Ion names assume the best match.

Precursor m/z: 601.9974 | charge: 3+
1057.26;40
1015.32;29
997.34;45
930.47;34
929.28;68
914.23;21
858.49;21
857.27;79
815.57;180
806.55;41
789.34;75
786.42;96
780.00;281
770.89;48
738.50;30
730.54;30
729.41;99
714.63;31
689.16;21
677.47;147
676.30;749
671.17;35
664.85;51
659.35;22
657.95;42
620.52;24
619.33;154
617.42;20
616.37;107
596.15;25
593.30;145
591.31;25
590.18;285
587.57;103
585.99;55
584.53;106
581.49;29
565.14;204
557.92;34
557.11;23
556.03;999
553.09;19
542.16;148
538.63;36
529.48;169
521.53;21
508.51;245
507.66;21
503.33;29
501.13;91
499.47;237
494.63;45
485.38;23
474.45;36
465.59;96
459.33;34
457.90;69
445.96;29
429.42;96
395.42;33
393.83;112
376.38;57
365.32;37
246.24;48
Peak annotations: 246.24 is y2, 459.33 is y4, 619.33 is y5, 676.30 is y6, 789.34 is y7, 474.45 is y9++, 503.33 is b2, 616.37 is b3, 729.41 is b4, 786.42 is b5, 393.83 is b5++, 429.42 is b6++, 457.90 is b7++, 508.51 is b8++, 565.14 is b9++, 593.30 is b10++, 780.00 is b13++, 815.57 is b14++, 499.47 is b8-H2O++, 556.03 is b9-H2O++, 584.53 is b10-H2O++, 770.89 is b13-H2O++, 617.42 is b3 iso1, 620.52 is y5 iso1, 677.47 is y6 iso1
Sequence: (tmt)-C(cam)LLLGAGTLGC(cam)NVAR - 0.99
PTMs: a TMT 6/10/11-plex tag on the N-terminus, carbamidomethylation on C1 and carbamidomethylation on C11
Chemical formula: C73[13C]4H135N22[15N]O22S2
Intensity explained: 68%
Cleavages seen: 12 of 14
Protein: Ubiquitin-like modifier-activating enzyme ATG7 (ATG7, O95352)
Protein positions: 358-372
Taxon: Homo sapiens
Neutral mass: 1802.970 Da

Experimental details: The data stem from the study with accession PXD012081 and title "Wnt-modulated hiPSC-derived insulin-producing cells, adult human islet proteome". Taxon: Homo sapiens. Experimental condition: run type: fraction series; material: hiPSC-derived pancreatic endocrine cells and adult pancreatic islets (mixed in TMT pool); extract: basic pH reversed-phase peptide fraction. The proteins had been digested by trypsin. For these measurements the instrument was Orbitrap Fusion and fragmentation was done by CID. Expect fragment mass errors of up to 0.5 m/z.